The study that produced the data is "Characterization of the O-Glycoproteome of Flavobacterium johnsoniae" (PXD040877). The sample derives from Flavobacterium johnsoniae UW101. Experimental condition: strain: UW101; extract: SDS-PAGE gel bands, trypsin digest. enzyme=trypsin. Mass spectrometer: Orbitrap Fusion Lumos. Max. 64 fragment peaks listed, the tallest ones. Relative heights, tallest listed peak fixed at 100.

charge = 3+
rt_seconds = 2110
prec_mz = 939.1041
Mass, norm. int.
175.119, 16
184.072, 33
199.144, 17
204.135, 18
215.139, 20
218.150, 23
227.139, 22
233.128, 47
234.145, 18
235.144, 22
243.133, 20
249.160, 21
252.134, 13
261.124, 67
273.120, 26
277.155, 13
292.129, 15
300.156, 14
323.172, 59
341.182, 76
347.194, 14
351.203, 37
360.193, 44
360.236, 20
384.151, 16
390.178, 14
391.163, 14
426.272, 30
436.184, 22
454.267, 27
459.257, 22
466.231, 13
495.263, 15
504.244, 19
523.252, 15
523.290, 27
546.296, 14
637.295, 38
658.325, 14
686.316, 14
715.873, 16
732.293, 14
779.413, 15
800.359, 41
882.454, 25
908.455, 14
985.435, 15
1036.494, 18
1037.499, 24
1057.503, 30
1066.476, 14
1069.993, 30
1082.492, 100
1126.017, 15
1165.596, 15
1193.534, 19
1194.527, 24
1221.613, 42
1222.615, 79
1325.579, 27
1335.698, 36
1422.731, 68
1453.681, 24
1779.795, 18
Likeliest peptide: GSGAYLQPYVYYKDQPGQYGNDFGK
Estimated probability: 99%
Mass error: -0.7 ppm
Explained intensity: 33%
Bond coverage: 13 of 24
Order taken from the database: G1-A4, L6-Q7, P8-V10, D14-Q15, G17-Q18, G20-N21, G24-K25
What each peak is: 184.072 (b3-H2O), 204.135 (y2), 273.120 (b4), 292.129 (int. GAY), 351.203 (y3), 360.193 (int. PYV), 436.184 (b5), 466.231 (y4), 637.295 (y6), 686.316 (int. PYVYY), 800.359 (y7), 985.435 (y9), 1069.993 (y18++), 1082.492 (y10), 1193.534 (y11-NH3), 1194.527 (y11-NH3 13C), 1325.579 (y12), 1453.681 (y13), 1779.795 (y15)